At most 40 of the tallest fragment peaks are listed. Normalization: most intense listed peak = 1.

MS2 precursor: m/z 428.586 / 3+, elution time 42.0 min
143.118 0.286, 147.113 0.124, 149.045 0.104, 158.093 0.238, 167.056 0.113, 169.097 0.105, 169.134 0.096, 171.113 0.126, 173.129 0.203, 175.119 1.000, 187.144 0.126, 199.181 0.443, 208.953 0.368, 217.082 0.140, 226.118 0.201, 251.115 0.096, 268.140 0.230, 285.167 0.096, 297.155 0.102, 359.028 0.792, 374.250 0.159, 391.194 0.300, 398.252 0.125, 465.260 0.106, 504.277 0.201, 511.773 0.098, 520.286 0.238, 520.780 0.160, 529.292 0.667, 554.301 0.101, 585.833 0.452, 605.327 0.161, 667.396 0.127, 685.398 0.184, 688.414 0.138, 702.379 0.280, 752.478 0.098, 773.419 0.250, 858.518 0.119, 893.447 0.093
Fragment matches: 175.119 (y1); 529.292 (y9²⁺); 585.833 (y10²⁺); 199.181 (a2); 391.194 (y3); 702.379 (y6); 773.419 (y7); 158.093 (y1-NH3); 520.286 (y9-H2O²⁺); 504.277 (y4); 605.327 (y5); 520.780 (y9-NH3²⁺); 217.082 (SE internal); 398.252 (LQR internal); 465.260 (y8²⁺); 169.097 (AP internal); 285.167 (QR internal)
What it could be:
1) LLQRAPTISER (near certain)
Mods: none
Cleavages seen: 9 of 10
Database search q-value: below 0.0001
Source protein: Serine/threonine-protein kinase OSR1 (OXSR1, A0A9L0T0B6)
Measured neutral mass: 1282.736 Da

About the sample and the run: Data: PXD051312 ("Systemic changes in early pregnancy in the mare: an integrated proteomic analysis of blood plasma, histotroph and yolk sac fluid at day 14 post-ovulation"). Source organism: Equus caballus. The proteins had been digested by trypsin. Spectra were acquired by HCD fragmentation.